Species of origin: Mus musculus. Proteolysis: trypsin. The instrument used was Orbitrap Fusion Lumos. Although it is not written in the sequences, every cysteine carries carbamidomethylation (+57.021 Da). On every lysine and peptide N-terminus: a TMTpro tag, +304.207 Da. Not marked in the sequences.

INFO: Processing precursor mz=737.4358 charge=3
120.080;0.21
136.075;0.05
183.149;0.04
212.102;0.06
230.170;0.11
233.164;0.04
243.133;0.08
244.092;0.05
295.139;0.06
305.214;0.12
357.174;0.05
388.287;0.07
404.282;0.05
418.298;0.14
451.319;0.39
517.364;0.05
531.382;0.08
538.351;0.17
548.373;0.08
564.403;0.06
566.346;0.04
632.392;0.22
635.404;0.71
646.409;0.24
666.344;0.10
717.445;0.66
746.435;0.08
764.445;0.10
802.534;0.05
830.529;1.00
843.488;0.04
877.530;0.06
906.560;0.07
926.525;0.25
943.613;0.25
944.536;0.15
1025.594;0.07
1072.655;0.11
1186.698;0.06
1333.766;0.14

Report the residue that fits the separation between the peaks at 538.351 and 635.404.
The interval measures 97.053 and matches proline (P), residue mass 97.053.

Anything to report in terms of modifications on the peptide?
No reportable modification.

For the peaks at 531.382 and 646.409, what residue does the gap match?
Delta = 115.027; match: aspartate (D) (residue mass 115.027).

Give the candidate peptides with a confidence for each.
LIDALIENFLEPSK (0.99)

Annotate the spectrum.
830.53,b5
635.40,y3
717.45,b4
451.32,y1
943.61,b6
646.41,b3
120.08,imm F
538.35,y2
418.30,b1
1333.77,b9
305.21,intact tag
1072.66,b7
764.45,y4
531.38,b2
746.44,y4-H2O
243.13,int. IE
1186.70,b8
877.53,y5
802.53,a5
244.09,int. EN
357.17,int. IEN

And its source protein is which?
Glucose 1,6-bisphosphate synthase (Pgm2l1, Q8CAA7), residues 600 to 613.

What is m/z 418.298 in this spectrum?
m/z 418.298 is identified as b1, representing the first residue (L), charge 1+.

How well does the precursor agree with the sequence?
The calculated m/z equals 737.4358; accordingly, the error equals 0.0 ppm.